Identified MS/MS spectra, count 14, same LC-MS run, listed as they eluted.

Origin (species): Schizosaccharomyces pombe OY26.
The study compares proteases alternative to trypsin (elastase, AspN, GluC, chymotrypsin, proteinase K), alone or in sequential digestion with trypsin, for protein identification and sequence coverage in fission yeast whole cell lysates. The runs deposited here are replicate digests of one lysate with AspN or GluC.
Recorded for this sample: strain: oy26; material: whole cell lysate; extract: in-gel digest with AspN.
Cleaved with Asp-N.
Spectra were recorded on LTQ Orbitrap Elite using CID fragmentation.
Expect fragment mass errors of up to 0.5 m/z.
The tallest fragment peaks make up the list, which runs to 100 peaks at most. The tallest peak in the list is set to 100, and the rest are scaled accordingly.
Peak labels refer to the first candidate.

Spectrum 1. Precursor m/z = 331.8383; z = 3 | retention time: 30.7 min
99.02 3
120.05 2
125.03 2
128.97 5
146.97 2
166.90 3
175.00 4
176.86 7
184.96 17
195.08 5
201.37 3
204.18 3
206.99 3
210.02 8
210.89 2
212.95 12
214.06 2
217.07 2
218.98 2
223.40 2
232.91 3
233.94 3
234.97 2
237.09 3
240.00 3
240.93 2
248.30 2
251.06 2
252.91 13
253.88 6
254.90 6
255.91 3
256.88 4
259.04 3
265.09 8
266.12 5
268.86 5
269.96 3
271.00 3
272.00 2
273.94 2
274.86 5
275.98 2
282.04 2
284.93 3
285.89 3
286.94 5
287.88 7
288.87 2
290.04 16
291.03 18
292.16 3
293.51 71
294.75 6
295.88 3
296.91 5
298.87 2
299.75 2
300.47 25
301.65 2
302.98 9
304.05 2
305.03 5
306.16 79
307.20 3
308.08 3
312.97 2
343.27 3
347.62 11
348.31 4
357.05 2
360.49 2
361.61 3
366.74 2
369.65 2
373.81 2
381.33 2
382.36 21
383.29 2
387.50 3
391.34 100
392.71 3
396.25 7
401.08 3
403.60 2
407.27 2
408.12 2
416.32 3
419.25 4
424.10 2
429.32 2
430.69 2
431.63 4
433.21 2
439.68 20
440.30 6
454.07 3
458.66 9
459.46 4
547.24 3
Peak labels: 120.05 = imm. F, 184.96 = a2, 212.95 = b2, 265.09 = y5-H2O++, 291.03 = y3, 293.51 = y8+++, 347.62 = y6++, 391.34 = y7++, 419.25 = y4, 439.68 = y8++, 547.24 = y5
Peptide: DPSFQKSGK
Confidence: near certain, 99%
Not ruled out: -
Molecular formula: C43H68N12O15
Bonds covered: 6 of 8
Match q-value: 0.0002

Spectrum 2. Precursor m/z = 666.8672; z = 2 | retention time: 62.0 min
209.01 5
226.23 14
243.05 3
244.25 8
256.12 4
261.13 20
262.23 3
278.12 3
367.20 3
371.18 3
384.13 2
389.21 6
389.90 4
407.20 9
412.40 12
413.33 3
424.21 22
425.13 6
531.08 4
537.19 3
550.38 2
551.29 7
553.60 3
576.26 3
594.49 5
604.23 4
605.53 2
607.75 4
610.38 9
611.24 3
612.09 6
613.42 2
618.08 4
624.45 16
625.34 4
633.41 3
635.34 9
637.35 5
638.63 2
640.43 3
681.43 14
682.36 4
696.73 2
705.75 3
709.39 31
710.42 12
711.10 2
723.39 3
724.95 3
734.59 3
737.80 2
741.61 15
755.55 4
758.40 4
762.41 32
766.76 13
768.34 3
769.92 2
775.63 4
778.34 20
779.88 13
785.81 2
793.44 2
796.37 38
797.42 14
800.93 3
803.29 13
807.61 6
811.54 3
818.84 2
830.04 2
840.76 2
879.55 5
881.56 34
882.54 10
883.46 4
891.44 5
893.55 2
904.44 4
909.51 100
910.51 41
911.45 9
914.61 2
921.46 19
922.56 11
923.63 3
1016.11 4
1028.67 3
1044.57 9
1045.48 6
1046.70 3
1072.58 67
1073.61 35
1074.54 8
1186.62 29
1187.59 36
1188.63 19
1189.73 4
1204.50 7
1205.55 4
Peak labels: 256.12 = b3, 261.13 = y2, 384.13 = a4, 407.20 = y3-NH3, 424.21 = y3, 425.13 = y3 isotope, 610.38 = b6 or y11++, 624.45 = y5, 625.34 = y5 isotope, 681.43 = a7, 709.39 = b7, 710.42 = b7 isotope, 723.39 = y6, 778.34 = b8-H2O, 796.37 = b8, 797.42 = b8 isotope, 881.56 = a9, 891.44 = b9-H2O, 904.44 = y8-NH3, 909.51 = b9, 910.51 = b9 isotope, 921.46 = y8, 922.56 = y8 isotope, 1044.57 = a10, 1072.58 = b10, 1073.61 = b10 isotope, 1186.62 = b11
Peptide: (ac)-AAARPTVSIYNK
Confidence: near certain, 99%
Not ruled out: -
Molecular formula: C59H97N17O18
Bonds covered: 8 of 11
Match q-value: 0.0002

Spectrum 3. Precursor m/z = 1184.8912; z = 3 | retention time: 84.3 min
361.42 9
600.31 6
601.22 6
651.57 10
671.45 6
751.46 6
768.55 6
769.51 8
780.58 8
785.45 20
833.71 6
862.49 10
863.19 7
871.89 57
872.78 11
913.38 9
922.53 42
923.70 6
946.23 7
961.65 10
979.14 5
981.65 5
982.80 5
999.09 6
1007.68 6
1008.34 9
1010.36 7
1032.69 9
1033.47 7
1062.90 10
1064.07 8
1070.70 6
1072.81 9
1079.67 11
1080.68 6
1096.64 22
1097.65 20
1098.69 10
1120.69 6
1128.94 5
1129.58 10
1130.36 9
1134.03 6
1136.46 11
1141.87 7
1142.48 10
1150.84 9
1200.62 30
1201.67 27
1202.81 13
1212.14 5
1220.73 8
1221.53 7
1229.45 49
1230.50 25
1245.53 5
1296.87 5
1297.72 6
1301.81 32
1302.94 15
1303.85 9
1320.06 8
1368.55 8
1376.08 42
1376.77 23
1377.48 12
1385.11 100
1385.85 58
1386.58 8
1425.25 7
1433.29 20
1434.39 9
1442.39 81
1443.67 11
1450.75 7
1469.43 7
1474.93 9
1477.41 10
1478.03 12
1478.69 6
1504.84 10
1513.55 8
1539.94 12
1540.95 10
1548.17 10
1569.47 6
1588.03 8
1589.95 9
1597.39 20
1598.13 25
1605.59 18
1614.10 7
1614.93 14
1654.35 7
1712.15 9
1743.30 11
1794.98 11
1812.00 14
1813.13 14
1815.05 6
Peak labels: 361.42 = y3, 600.31 = b6, 601.22 = y11++, 651.57 = y12++, 671.45 = b7, 768.55 = b8-NH3, 785.45 = b8, 871.89 = y17++, 946.23 = b19-H2O++, 961.65 = y8, 979.14 = y19++, 1007.68 = y20++, 1032.69 = y9, 1062.90 = b22++, 1079.67 = b11-NH3, 1080.68 = b11-NH3 isotope, 1096.64 = b11, 1200.62 = y11, 1201.67 = y11 isotope, 1229.45 = y24++, 1301.81 = y12, 1302.94 = y12 isotope, 1385.11 = y27++, 1477.41 = y29++, 1539.94 = b15 or y15-H2O, 1588.03 = b32-H2O++, 1812.00 = b18, 1813.13 = b18 isotope
Peptide: DLVNSAANPDVAENEGNTPSGAQTPAAEEENVKTL
Confidence: very likely, 90%
Not ruled out: -
Molecular formula: C146H234N42O61
Bonds covered: 13 of 34
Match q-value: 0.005

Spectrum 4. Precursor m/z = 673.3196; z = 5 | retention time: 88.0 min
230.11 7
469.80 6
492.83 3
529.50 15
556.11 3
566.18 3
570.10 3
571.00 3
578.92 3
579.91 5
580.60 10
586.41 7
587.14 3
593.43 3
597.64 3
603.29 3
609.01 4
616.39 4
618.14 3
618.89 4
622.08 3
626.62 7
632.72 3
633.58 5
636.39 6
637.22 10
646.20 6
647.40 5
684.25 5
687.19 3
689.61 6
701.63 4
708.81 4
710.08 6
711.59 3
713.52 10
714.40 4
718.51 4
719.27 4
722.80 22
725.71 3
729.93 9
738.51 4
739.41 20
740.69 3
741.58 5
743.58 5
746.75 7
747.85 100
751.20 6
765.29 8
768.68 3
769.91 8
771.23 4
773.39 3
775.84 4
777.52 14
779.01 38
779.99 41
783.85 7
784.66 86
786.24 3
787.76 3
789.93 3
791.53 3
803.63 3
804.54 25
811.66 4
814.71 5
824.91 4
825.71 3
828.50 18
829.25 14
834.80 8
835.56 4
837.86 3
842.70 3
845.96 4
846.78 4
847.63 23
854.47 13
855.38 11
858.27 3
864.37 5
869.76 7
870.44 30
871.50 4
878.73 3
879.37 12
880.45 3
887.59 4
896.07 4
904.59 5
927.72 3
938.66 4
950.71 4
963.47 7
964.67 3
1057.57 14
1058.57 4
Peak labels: 230.11 = y2, 713.52 = b13-H2O++, 722.80 = b13++, 779.01 = b14++, 784.66 = y21+++, 828.50 = b15++, 854.47 = y15++, 879.37 = b16++
Peptide: DDTNSARNHFITALVTLGEGNHNYHHAFPN
Confidence: very likely, 90%
Not ruled out: -
Molecular formula: C146H212N46O47
Bonds covered: 6 of 29
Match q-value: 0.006

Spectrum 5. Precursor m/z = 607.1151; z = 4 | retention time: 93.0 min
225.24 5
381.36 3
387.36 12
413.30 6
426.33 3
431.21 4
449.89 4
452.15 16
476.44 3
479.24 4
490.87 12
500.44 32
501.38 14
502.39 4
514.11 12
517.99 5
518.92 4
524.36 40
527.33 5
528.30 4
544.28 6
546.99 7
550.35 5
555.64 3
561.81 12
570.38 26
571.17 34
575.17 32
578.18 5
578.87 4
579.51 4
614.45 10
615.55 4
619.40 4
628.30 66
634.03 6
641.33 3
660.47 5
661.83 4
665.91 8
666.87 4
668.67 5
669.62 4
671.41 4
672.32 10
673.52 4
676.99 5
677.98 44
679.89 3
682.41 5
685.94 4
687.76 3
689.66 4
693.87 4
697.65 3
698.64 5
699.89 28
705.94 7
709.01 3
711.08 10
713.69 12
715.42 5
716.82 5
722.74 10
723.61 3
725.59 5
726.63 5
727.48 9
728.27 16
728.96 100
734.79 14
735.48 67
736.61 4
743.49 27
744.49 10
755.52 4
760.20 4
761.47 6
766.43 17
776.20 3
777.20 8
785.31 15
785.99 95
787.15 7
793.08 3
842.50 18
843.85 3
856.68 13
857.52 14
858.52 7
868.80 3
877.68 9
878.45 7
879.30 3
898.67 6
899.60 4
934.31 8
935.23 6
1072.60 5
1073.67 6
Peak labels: 225.24 = b2-H2O, 387.36 = y3, 431.21 = b4, 452.15 = y12+++, 500.44 = y4, 501.38 = y4 isotope, 514.11 = y9++, 524.36 = y14+++, 561.81 = y15+++, 570.38 = y10++, 628.30 = y11++, 665.91 = y18+++, 672.32 = b6, 743.49 = b7, 744.49 = b7 isotope, 766.43 = y21+++, 842.50 = y15++, 856.68 = b8, 877.68 = y16++, 898.67 = y8, 899.60 = y8 isotope, 1072.60 = b10
Peptide: (ac)-SLSTKLAITDVDLKGKNVLIRV
Confidence: near certain, 99%
Not ruled out: -
Molecular formula: C108H193N29O33
Bonds covered: 12 of 21
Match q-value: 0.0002

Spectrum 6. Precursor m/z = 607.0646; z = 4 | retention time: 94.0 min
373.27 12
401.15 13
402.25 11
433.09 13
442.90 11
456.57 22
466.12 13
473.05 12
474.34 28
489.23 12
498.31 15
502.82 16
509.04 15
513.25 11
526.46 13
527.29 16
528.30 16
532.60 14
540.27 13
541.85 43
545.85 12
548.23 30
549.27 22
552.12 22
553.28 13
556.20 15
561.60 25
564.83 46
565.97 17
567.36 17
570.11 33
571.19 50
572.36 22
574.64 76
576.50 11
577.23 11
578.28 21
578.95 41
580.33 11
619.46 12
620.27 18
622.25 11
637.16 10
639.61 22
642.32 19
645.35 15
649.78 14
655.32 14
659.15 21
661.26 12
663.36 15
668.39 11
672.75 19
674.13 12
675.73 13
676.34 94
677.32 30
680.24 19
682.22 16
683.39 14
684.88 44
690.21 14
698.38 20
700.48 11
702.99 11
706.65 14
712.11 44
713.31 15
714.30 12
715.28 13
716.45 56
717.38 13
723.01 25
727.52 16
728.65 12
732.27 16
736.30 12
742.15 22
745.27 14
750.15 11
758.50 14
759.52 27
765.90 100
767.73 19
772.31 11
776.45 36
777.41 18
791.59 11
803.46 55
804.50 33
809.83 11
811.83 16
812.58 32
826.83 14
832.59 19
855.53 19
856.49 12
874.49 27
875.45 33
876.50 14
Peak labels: 401.15 = b3, 541.85 = b14+++, 548.23 = b4, 676.34 = b5 or b11++, 684.88 = b18+++, 712.11 = b12++, 716.45 = y6, 717.38 = y6 isotope, 723.01 = y13++, 758.50 = y14++, 776.45 = b13++, 803.46 = y7, 804.50 = y7 isotope, 855.53 = b15++, 874.49 = y8, 875.45 = y16++
Peptide: DREFKSFAEKIAEASEGRIEL
Confidence: near certain, 99%
Not ruled out: -
Molecular formula: C106H169N29O36
Bonds covered: 10 of 20
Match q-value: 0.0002

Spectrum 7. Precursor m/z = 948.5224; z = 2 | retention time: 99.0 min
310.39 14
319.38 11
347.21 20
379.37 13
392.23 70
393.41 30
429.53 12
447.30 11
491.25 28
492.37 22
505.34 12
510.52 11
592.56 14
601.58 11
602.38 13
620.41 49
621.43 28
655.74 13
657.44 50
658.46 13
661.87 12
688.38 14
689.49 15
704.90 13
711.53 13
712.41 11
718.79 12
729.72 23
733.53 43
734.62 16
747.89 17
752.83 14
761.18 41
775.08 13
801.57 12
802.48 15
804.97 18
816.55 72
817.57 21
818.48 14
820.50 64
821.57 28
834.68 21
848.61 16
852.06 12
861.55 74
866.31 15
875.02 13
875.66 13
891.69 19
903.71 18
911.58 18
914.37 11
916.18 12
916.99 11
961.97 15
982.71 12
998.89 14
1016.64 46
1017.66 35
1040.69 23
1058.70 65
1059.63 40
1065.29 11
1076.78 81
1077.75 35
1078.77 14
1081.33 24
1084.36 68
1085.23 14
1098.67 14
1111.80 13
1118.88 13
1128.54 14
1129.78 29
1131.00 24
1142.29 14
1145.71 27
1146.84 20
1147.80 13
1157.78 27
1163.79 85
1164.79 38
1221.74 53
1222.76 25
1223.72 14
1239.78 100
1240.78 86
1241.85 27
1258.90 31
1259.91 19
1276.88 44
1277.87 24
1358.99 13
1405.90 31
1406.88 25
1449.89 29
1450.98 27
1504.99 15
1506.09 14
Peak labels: 392.23 = b3, 447.30 = y4, 491.25 = b4, 602.38 = b5-H2O, 620.41 = b5, 657.44 = y6, 658.46 = y6 isotope, 733.53 = b6, 734.62 = b6 isotope, 802.48 = b7-H2O, 820.50 = b7 or y7, 834.68 = y14++, 1058.70 = b9-H2O, 1059.63 = b9-H2O isotope, 1076.78 = y9, 1077.75 = y9 isotope, 1145.71 = y10-H2O, 1146.84 = y10-H2O isotope, 1163.79 = y10, 1164.79 = y10 isotope, 1221.74 = b10-H2O, 1239.78 = b10, 1240.78 = b10 isotope, 1276.88 = y11, 1277.87 = y11 isotope, 1405.90 = y12, 1406.88 = y12 isotope, 1449.89 = b12, 1450.98 = b12 isotope, 1504.99 = y13, 1506.09 = y13 isotope
Peptide: DLYVELSKKYPIVSIE
Confidence: near certain, 99%
Not ruled out: -
Molecular formula: C89H142N18O27
Bonds covered: 8 of 15
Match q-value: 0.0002

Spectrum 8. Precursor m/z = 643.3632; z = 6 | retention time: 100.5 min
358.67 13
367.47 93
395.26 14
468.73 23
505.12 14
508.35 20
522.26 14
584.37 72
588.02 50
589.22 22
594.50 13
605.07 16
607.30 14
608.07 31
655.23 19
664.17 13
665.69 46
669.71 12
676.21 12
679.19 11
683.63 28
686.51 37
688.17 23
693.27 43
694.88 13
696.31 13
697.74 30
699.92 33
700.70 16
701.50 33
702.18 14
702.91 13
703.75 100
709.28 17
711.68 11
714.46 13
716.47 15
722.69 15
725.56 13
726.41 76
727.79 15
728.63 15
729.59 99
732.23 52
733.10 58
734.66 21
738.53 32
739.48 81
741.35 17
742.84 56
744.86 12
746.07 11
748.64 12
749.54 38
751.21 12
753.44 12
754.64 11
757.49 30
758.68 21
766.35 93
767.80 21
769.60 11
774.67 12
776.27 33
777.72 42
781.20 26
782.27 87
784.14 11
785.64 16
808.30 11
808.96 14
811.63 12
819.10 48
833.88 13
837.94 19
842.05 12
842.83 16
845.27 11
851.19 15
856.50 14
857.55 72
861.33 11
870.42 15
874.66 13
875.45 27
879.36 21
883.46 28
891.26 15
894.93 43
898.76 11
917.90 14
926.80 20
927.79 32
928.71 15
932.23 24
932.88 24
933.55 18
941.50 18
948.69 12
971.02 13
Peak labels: 395.26 = y3, 508.35 = y4, 819.10 = b22+++, 933.55 = y8, 941.50 = b9
Peptide: DVKSPVTVDKEKVRQAIVNSMENLIKAEPKITKF
Confidence: near certain, 99%
Not ruled out: -
Molecular formula: C171H292N46O52S
Bonds covered: 5 of 33
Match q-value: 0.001

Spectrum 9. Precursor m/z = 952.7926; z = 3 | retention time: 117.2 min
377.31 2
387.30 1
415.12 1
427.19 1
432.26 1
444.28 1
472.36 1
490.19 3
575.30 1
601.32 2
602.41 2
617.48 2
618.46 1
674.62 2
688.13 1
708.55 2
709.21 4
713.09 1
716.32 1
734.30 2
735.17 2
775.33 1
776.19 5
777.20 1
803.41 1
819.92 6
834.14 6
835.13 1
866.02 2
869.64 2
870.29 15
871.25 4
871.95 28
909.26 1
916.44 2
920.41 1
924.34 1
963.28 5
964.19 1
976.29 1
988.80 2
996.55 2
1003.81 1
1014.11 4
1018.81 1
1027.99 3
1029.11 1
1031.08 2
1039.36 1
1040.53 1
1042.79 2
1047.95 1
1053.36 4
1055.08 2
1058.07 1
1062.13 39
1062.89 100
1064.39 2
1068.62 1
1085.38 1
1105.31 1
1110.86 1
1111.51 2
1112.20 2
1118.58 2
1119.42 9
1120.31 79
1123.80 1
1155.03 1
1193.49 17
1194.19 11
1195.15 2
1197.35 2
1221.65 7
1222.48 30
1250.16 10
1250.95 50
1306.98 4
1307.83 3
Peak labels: 601.32 = b6-H2O, 819.92 = y14++, 870.29 = y15++, 963.28 = y16++, 1062.13 = y18++, 1118.58 = b10, 1119.42 = y19++, 1193.49 = y20++, 1221.65 = y21++, 1250.16 = y22++, 1306.98 = y23++
Peptide: DELGGFDPTWTSGFIQIESMRLRNS
Confidence: near certain, 99%
Not ruled out: -
Molecular formula: C125H190N34O41S
Bonds covered: 9 of 24
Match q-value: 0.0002

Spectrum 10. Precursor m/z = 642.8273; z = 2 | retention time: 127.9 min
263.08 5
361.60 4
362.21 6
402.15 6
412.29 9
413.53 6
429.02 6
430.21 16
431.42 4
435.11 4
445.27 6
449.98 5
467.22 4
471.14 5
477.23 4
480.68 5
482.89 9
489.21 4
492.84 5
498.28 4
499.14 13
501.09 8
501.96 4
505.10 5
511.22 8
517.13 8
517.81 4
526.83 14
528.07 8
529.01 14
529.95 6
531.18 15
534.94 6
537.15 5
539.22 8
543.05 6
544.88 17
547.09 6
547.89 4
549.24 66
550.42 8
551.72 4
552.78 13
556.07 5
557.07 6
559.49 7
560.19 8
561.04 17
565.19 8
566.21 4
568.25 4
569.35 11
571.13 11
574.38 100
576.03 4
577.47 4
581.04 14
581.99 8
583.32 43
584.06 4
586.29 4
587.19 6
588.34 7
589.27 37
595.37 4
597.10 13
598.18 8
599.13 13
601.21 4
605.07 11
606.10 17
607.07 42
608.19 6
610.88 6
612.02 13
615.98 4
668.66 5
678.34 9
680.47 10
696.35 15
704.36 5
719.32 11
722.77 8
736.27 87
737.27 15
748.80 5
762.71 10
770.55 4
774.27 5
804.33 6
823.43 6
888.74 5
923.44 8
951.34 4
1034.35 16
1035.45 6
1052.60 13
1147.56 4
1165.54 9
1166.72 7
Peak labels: 263.08 = b2, 362.21 = b3, 445.27 = y4-NH3, 549.24 = y5, 550.42 = y5 isotope, 589.27 = b5, 678.34 = y6-H2O, 696.35 = y6, 719.32 = b6-NH3, 736.27 = b6, 737.27 = b6 isotope, 823.43 = b7, 923.44 = y8, 1052.60 = b9, 1147.56 = b10-H2O, 1165.54 = b10, 1166.72 = b10 isotope
Peptide: DFVNLFSQTIT
Confidence: near certain, 99%
Not ruled out: -
Molecular formula: C59H89N13O19
Bonds covered: 7 of 10
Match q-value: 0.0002

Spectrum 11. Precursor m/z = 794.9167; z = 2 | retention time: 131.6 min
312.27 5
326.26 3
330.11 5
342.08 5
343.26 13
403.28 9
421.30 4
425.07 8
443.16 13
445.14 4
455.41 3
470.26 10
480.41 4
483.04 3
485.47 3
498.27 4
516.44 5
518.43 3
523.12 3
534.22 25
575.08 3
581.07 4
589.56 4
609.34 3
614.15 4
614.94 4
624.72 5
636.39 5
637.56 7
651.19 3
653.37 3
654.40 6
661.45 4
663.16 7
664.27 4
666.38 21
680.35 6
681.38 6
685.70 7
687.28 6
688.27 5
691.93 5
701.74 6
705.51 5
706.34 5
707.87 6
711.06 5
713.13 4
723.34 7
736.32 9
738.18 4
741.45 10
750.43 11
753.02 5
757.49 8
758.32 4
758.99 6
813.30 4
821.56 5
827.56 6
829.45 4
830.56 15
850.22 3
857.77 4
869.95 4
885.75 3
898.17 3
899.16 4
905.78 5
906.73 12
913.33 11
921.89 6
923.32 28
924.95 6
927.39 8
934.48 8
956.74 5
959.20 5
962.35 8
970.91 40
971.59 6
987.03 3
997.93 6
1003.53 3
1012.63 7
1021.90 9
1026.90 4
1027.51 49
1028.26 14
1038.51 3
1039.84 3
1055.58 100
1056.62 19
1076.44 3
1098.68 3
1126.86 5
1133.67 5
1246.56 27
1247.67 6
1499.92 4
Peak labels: 343.26 = y3, 534.22 = b5, 666.38 = y6, 923.32 = b8, 1038.51 = y9-NH3, 1055.58 = y9, 1056.62 = y9 isotope, 1246.56 = b11, 1247.67 = b11 isotope
Peptide: DASFIPYEPIIPLN
Confidence: very likely, 90%
Not ruled out: -
Molecular formula: C76H113N15O22
Bonds covered: 3 of 13
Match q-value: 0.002

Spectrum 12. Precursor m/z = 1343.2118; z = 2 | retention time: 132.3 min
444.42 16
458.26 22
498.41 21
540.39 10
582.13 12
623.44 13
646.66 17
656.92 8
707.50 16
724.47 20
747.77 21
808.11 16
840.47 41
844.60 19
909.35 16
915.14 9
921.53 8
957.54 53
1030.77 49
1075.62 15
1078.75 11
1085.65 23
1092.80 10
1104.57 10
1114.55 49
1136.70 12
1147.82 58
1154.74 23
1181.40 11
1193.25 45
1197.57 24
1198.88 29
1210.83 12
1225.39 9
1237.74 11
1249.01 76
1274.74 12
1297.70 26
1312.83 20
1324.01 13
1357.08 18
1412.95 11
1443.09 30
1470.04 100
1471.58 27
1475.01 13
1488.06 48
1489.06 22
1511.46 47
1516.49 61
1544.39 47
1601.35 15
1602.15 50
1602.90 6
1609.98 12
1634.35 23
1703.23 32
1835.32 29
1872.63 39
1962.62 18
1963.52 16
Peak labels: 623.44 = y6, 707.50 = b6, 724.47 = y7, 1030.77 = b9-NH3, 1085.65 = y10, 1198.88 = y11, 1412.95 = y13, 1470.04 = b13-H2O, 1488.06 = b13, 1489.06 = b13 isotope
Peptide: DIVQNHLVQILTLLTMETPTTFSA
Confidence: very likely, 90%
Not ruled out: -
Molecular formula: C120H197N29O38S
Bonds covered: 6 of 23
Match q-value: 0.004

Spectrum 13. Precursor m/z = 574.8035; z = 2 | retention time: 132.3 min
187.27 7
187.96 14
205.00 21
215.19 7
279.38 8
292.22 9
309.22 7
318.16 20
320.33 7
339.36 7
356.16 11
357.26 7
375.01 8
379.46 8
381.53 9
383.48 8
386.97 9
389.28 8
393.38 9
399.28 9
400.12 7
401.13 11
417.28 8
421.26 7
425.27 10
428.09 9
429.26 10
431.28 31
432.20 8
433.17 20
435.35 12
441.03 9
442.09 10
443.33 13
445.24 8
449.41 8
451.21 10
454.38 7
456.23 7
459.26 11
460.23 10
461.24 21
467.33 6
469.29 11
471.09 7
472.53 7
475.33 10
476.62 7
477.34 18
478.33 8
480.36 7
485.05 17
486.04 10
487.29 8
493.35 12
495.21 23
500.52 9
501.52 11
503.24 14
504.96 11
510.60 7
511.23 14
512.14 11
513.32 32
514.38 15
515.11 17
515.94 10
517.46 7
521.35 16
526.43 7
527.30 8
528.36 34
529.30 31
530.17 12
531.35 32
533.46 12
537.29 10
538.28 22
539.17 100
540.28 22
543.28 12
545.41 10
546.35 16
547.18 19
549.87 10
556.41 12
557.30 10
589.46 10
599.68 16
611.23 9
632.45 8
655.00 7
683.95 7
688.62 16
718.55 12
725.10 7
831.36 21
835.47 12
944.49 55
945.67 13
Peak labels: 205.00 = y1, 215.19 = b2, 318.16 = y2, 431.28 = y3, 432.20 = y3 isotope, 461.24 = b4, 831.36 = b7, 835.47 = y6, 944.49 = b8, 945.67 = b8 isotope
Peptide: DVVFQELLW
Confidence: very likely, 90%
Not ruled out: -
Molecular formula: C56H81N11O15
Bonds covered: 6 of 8
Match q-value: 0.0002

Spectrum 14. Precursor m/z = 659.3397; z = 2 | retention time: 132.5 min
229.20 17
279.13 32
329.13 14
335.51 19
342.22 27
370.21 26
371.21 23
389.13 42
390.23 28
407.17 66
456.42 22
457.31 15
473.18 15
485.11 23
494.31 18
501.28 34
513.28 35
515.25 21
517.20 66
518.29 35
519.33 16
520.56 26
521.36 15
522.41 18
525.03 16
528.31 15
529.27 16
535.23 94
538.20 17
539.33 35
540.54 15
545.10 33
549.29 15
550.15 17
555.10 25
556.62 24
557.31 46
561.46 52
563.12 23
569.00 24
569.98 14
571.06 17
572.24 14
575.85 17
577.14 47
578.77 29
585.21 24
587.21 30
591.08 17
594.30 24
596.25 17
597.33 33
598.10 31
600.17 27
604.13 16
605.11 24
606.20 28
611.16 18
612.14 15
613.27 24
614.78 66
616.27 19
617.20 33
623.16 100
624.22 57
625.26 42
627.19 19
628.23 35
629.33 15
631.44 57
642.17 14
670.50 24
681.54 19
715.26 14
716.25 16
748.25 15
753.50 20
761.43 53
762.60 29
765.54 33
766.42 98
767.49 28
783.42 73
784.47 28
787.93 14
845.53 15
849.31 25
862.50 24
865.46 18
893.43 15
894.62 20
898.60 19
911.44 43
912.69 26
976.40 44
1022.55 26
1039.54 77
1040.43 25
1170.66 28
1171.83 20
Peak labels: 229.20 = b2, 279.13 = y2, 342.22 = b3, 407.17 = y3, 535.23 = y4, 557.31 = b5, 761.43 = y6, 762.60 = y6 isotope, 783.42 = b7, 784.47 = b7 isotope, 862.50 = y7, 911.44 = b8, 976.40 = y8, 1022.55 = b9-NH3, 1039.54 = b9, 1040.43 = b9 isotope, 1170.66 = b10, 1171.83 = b10 isotope
Peptide: DLLNTLLQQME
Confidence: near certain, 99%
Not ruled out: -
Molecular formula: C56H96N14O20S
Bonds covered: 8 of 10
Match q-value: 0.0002